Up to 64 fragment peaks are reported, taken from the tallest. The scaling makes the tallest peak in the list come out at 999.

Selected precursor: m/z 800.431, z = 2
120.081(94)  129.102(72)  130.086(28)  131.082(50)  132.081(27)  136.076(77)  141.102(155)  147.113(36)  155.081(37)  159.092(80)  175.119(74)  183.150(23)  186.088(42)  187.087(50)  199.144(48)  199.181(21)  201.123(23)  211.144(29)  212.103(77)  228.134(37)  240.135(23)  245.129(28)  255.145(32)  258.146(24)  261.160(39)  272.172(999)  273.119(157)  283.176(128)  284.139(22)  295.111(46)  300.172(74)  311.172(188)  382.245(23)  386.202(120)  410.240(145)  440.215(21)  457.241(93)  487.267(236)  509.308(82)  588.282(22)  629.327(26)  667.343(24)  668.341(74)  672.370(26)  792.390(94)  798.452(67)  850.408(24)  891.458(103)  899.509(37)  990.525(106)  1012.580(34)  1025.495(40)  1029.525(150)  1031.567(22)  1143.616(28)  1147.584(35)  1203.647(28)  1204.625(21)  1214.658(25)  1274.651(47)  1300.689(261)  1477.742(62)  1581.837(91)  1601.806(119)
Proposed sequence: LWPGGVVVYELDPR (0.99)
Mods: none | Molecular formula: C76H114N18O20 | Calculated monoisotopic mass: 1598.8457 Da | Matched intensity: 48% | Bond coverage: 8 of 13
Annotated peaks: 175.12 (y1); 272.17 (y2); 629.33 (y5); 792.39 (y6); 891.46 (y7); 990.53 (y8); 1203.65 (y11); 1300.69 (y12); 300.17 (b2); 255.15 (y2-NH3); 212.10 (internal PGG); 311.17 (internal PGGV); 410.24 (internal PGGVV); 509.31 (internal PGGVVV); 136.08 (immonium Y); 159.09 (immonium W)

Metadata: In terms of species, the sample is from Nematostella vectensis. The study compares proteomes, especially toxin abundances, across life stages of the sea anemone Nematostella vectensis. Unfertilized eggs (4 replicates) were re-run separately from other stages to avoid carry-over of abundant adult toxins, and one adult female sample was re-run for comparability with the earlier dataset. Protein cleavage by trypsin. Instrument | Q Exactive. Fragment peaks have been charge-reduced to 1+ wherever their charge could be determined.